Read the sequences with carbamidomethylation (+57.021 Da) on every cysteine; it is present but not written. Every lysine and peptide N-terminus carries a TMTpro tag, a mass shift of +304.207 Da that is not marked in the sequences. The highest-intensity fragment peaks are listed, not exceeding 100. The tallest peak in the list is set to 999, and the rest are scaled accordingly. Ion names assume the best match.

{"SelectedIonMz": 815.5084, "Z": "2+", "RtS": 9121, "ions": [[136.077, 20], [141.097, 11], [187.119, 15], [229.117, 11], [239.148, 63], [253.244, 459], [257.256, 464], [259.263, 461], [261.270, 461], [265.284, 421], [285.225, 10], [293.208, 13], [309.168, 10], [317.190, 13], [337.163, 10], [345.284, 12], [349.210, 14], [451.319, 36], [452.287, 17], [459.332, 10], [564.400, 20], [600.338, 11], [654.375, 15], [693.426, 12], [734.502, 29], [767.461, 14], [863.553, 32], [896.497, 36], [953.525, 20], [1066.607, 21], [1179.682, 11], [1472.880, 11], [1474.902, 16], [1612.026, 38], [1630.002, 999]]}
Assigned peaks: 1630.002 precursor; 896.497 b5; 451.319 y1; 863.553 y5; 734.502 y4; 1066.607 b7; 564.400 y2; 953.525 b6; 452.287 b1; 654.375 b3; 767.461 b4; 1179.682 b8
Best match: FTTLEGLLK
Estimated probability: 90%
Modified residues: only the fixed ones
Molecular formula: C64[13C]14H130N12[15N]4O20
Calculated mass: 1628.9998 Da
Explained intensity: 33%
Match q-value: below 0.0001

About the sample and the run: The sample comes from Cricetulus griseus. Experimental condition: run type: fraction series; strain: CHO-K1 GS; material: cells; extract: tryptic peptides, high pH reversed-phase fraction; fraction: fraction 4. Proteins were digested with trypsin. The instrument in this experiment was timsTOF Pro.